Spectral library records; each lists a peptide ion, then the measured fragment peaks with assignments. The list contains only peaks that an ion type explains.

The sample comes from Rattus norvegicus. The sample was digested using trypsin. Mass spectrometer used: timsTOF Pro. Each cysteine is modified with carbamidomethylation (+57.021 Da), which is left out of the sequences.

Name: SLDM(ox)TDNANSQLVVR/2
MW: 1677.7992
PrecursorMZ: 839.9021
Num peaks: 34
263.068 12 int(DM(ox))
274.189 12 y2
316.145 18 b3
373.256 46 y3
463.185 30 b4
469.311 9 y4-17
478.157 8 int(M(ox)TDN)
479.141 16 int(DM(ox)TD)
486.331 31 y4
536.231 16 a5
546.219 25 b5-18
549.276 8 y10-18^2
564.231 16 b5
614.393 27 y5
673.828 9 y12-17^2
679.254 29 b6
682.329 51 y12^2
701.423 32 y6
707.847 18 y13-64^2
730.832 17 y13-18^2
739.843 16 y13^2
775.278 25 b7-18
793.304 16 b7
796.385 9 y14^2
815.476 54 y7
830.896 20 prec-18^2
831.389 100 prec-17^2
864.333 33 b8
886.508 31 y8
978.384 20 b9
1000.537 29 y9
1115.567 39 y10
1193.442 17 b11
1216.615 14 y11
Estimated probability: 99%

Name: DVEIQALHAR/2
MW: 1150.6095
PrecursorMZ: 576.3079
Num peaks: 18
339.690 16 y6-17^2
344.143 31 b3
348.198 8 y6^2
371.188 13 int(EIQ)
383.209 9 y3
404.743 6 y7^2
457.226 9 b4
469.259 6 y8^2
479.269 5 y4-17
496.296 24 y4
567.331 51 y5
585.281 9 b5
656.317 8 b6
695.391 100 y6
808.471 29 y7
919.515 7 y8-18
920.488 4 y8-17
937.508 40 y8
Estimated probability: 99%

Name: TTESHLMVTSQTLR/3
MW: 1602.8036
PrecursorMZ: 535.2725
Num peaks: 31
231.116 7 int(MV)
335.155 7 b6^2
354.139 37 int(ESH)
389.249 18 y3
455.188 15 int(TESH)
467.220 25 int(ESHL)
499.300 10 y4-18
500.279 14 y4-17
517.303 90 y4
528.238 21 a5
538.228 10 b5-18
556.227 26 b5
584.316 7 y10-18^2
587.317 16 y5-17
593.313 9 y10^2
604.339 93 y5
636.834 19 y11^2
641.321 21 a6
651.311 8 b6-18
669.308 35 b6
692.341 9 y12-18^2
701.357 41 y12^2
701.858 43 y12^2 13C
705.378 100 y6
751.878 49 y13^2
782.341 18 b7-18
800.349 54 b7
804.453 46 y7
899.426 10 b8
935.491 39 y8
1048.579 11 y9
Estimated probability: 99%

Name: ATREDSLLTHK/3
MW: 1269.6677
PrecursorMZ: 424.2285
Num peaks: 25
266.161 13 y2-18
284.168 20 y2
287.131 8 b5^2
329.193 10 b3
385.215 44 y3
401.175 5 int(RED)
458.227 14 b4
480.294 9 y4-18
481.270 7 y4-17
485.744 6 b9-17^2
498.299 70 y4
502.225 11 int(TRED)
549.792 11 y9^2
573.258 78 b5
593.365 5 y5-18
600.318 27 y10^2
611.378 24 y5
632.298 32 a6
642.282 30 b6-18
660.289 100 b6
698.409 6 y6
745.375 29 a7
755.368 6 b7-18
773.372 35 b7
886.455 5 b8
Estimated probability: 99%